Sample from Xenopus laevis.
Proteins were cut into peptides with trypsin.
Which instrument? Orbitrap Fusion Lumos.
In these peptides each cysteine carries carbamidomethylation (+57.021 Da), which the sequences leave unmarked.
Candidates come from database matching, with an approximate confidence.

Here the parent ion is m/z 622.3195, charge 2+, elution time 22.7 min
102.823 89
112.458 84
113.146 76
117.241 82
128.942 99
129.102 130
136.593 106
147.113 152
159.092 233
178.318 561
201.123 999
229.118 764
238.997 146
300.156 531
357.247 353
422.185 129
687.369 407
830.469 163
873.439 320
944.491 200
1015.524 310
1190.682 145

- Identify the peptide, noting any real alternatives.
  DIAAWSQDPLK (confidence 99%)

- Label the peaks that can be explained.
  129.102 y1-H2O, 147.113 y1, 159.092 immonium W, 201.123 a2, 229.118 b2, 300.156 b3, 357.247 y3, 687.369 y6, 873.439 y7, 944.491 y8, 1015.524 y9

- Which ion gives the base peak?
  The peak at m/z 201.123 belongs to a2, i.e. the first 2 residues (DI), charge 1+, minus CO.

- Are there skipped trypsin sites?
  There are none.

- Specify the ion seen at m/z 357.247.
  It is y3 at m/z 357.247: the last 3 residues (PLK), charge 1+.